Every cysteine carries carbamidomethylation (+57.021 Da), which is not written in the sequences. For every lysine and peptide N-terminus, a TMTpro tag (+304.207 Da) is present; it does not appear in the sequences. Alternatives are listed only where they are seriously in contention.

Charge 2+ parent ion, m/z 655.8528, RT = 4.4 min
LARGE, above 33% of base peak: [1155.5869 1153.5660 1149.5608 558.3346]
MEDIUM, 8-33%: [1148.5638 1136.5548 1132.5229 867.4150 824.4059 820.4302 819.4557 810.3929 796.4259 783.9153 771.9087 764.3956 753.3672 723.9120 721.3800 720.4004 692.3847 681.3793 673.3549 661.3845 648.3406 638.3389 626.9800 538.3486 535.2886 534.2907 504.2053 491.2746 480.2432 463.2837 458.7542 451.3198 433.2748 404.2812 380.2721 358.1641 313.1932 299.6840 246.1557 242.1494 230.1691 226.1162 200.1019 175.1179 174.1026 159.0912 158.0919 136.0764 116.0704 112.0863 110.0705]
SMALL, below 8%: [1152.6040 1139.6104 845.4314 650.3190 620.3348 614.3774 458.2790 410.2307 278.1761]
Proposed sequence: GEFDALQAR
Certainty: near certain
Mods: only the fixed ones | Elemental formula: C51[13C]7H92N14[15N]2O18 | Monoisotopic mass: 1309.6951 Da | Bonds covered: 6 of 8 | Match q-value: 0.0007 | Organism: Homo sapiens | Neutral mass: 1309.691 Da
Fragment matches: [(112.0863, "imm. R-NH3"), (158.0919, "y1-NH3"), (175.1179, "y1"), (246.1557, "y2"), (463.2837, "a2"), (491.2746, "b2"), (558.3346, "y5"), (620.3348, "b3-H2O"), (638.3389, "b3"), (673.3549, "y6"), (753.3672, "b4"), (820.4302, "y7"), (824.4059, "b5")]

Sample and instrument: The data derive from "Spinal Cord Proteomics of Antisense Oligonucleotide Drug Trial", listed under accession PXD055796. Species: Homo sapiens. Sample details: run type: fraction series; material: spinal cord tissue; extract: high-pH reversed-phase peptide fraction; fraction: 56. Protease: trypsin. Fragment spectra were generated by HCD and measured on Orbitrap Astral.